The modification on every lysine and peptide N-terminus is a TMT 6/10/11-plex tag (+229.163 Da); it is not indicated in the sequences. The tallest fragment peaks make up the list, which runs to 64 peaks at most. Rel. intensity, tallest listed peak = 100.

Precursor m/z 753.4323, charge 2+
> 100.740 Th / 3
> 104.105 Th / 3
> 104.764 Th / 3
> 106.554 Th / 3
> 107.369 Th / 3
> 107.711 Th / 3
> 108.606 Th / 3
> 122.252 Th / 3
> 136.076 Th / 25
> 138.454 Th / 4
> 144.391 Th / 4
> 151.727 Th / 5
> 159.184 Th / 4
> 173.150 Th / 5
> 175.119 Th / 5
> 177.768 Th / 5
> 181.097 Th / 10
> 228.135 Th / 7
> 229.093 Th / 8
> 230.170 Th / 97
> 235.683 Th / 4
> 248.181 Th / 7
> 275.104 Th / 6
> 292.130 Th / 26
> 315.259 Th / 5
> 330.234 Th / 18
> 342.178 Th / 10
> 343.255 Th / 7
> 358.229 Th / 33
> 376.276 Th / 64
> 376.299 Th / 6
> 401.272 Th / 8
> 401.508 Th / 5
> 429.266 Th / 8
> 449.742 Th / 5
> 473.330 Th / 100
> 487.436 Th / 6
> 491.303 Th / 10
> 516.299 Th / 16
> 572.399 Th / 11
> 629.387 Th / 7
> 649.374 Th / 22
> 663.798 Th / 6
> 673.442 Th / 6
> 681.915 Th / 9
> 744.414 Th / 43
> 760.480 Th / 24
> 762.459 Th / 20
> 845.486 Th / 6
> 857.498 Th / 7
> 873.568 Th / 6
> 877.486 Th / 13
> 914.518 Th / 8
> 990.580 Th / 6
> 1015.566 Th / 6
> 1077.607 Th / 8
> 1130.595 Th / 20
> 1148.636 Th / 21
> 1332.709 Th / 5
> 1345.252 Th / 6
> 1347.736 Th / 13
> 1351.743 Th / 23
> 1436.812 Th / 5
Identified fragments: 376.276 [y1], 491.303 [y2], 649.374 [y4], 762.459 [y5], 877.486 [y6], 990.580 [y7], 1077.607 [y8], 1148.636 [y9], 358.229 [b1], 429.266 [b2], 516.299 [b3], 629.387 [b4], 744.414 [b5], 857.498 [b6], 914.518 [b7], 1015.566 [b8], 1130.595 [b9], 330.234 [a1], 401.272 [a2], 230.170 [whole tag]
Putative peptide: QASLDLGTDK
Chance of being right: 0.99
Close rivals: none
Modifications: only the fixed ones
Calculated mass: 1504.8503 Da
Mass error: -0.1 ppm
Backbone bonds with an ion: 9 of 9
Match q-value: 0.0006
Measured neutral mass: 1504.850 Da
Termini: one end was not made by the enzyme
Residues whose order the peaks leave open: none

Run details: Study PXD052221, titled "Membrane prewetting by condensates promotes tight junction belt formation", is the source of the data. Sample source (organism): Canis lupus familiaris. The protease used was trypsin. The peptides were measured on Orbitrap Fusion Lumos.